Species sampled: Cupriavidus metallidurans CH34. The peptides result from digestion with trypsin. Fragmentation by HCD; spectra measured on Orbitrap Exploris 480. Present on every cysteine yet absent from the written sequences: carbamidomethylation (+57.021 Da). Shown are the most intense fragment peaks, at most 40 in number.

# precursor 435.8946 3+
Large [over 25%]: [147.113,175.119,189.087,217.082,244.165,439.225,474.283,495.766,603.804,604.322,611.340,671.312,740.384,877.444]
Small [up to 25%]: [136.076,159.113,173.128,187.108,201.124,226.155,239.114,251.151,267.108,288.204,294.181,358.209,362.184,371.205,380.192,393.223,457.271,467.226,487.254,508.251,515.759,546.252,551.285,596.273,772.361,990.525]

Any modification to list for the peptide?
No reportable modification.

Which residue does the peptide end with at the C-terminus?
It is arginine (R).

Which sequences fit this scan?
VSELHEHWLR (99%)

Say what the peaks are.
mz,ion
159.113,a(2)
175.119,y(1)
187.108,b(2)
189.087,int SE-28
217.082,int SE
239.114,int HE-28
251.151,int LH
267.108,int HE
288.204,y(2)
362.184,y(5)-17^2
380.192,int ELH
439.225,y(6)^2
467.226,int SELH
474.283,y(3)
487.254,y(7)-17^2
495.766,y(7)^2
551.285,y(8)-18^2
603.804,y(9)^2
611.340,y(4)
740.384,y(5)
877.444,y(6)
990.525,y(7)

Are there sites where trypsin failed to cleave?
Missed cleavages: none.

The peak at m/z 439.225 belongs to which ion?
The peak at m/z 439.225 is assigned to y(6)^2, which represents the last 6 residues (HEHWLR), charge 2+.

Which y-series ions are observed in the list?
y1, y2, y3, y4, y5, y6, y7 and y9.

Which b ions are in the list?
b2.